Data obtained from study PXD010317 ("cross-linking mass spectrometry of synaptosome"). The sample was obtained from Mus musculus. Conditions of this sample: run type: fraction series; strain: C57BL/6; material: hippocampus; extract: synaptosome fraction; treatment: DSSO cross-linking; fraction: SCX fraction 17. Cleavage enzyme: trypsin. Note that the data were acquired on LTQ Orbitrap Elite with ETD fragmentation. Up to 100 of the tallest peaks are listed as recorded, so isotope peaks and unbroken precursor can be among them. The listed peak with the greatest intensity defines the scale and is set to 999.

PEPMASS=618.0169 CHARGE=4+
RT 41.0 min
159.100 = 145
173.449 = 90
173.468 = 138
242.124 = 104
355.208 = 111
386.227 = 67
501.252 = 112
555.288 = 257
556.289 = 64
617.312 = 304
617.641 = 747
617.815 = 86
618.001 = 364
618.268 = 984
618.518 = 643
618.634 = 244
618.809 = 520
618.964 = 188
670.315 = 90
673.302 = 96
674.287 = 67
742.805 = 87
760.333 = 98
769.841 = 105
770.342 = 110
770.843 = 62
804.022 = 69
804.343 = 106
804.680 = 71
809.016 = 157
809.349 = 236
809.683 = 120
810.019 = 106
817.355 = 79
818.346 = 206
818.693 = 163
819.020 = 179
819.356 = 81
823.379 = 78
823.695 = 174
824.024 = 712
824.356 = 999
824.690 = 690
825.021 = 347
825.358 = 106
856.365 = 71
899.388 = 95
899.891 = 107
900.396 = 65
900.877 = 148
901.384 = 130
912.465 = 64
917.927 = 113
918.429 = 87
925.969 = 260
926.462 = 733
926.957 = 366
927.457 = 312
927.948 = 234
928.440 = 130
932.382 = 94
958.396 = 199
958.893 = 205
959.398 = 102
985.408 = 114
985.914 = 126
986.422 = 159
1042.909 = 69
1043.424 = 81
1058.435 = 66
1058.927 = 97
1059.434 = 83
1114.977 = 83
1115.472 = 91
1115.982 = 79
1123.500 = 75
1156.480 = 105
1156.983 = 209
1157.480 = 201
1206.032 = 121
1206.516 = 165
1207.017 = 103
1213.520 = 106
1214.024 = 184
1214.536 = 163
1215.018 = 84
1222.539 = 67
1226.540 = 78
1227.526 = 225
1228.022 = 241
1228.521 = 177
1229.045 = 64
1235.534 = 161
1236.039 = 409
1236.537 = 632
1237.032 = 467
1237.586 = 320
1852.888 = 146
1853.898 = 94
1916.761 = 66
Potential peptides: {"SHLAEDSQTHSADAADGSDGDLNR": 0.99}
Theoretical neutral mass: 2468.0436 Da | Precursor mass error: -2.1 ppm | Intensity explained: 21% | Bonds covered: 12 of 23 | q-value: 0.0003 | Source protein: Ankyrin-2 (Ank2, Q8C8R3)
Fragment annotation:
- z1, 159.100
- c2, 242.124
- c3, 355.208
- z3, 386.227
- z4, 501.252
- c5, 555.288
- c5 iso1, 556.289
- c6, 670.315
- z6, 673.302
- z14^2+, 674.287
- z15^2+, 742.805
- z7, 760.333
- c15^2+, 769.841
- c15^2+ iso1, 770.342
- c15^2+ iso2, 770.843
- c18^2+, 899.388
- c18^2+ iso1, 899.891
- c18^2+ iso2, 900.396
- z18^2+, 900.877
- z18^2+ iso1, 901.384
- z9, 932.382
- z19^2+, 958.396
- z19^2+ iso1, 958.893
- z19^2+ iso2, 959.398
- c20^2+, 985.408
- c20^2+ iso1, 985.914
- c20^2+ iso2, 986.422
- c21^2+, 1042.909
- z21^2+, 1058.435
- z22^2+, 1114.977
- z22^2+ iso1, 1115.472
- z22^2+ iso2, 1115.982
- c10, 1123.500
- c23^2+, 1156.480
- c23^2+ iso1, 1156.983
- c23^2+ iso2, 1157.480